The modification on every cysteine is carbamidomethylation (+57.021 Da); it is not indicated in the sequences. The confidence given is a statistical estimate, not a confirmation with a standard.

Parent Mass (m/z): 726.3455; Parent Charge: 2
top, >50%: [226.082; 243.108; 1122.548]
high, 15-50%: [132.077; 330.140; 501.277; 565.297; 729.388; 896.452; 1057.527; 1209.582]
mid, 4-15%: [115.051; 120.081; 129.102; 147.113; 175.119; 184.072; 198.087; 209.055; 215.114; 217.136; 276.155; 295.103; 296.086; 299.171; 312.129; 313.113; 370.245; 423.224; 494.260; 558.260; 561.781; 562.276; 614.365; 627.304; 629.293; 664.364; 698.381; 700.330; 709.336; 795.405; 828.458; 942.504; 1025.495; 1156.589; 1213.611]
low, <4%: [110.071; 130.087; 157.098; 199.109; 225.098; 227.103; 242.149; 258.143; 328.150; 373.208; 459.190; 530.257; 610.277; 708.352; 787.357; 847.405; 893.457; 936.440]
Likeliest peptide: NQSPETMVAAFEK [confident]
Mods: none
Theoretical neutral mass: 1450.6762 Da
Matched intensity: 63%
Backbone bonds with an ion: 11 of 12
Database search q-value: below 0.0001
Explained peaks: 147.113 y1, 276.155 y2, 423.224 y3, 494.260 y4, 565.297 y5, 664.364 y6, 795.405 y7, 896.452 y8, 1025.495 y9, 1122.548 y10, 561.781 y10++, 1209.582 y11, 243.108 b2, 330.140 b3, 129.102 y1-H2O, 130.087 y1-NH3, 258.143 y2-H2O, 225.098 b2-H2O, 226.082 b2-NH3, 312.129 b3-H2O, 313.113 b3-NH3, 215.114 a2, 199.109 int PE-CO, 227.103 int PE, 242.149 int VAA, 328.150 int PET, 459.190 int PETM, 558.260 int PETMV, 629.293 int PETMVA, 120.081 Imm-F

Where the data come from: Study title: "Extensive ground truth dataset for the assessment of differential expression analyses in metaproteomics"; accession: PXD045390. Enzyme used for proteolysis: trypsin. The peptide ions were fragmented by HCD; the mass spectrometer was Orbitrap Exploris 480.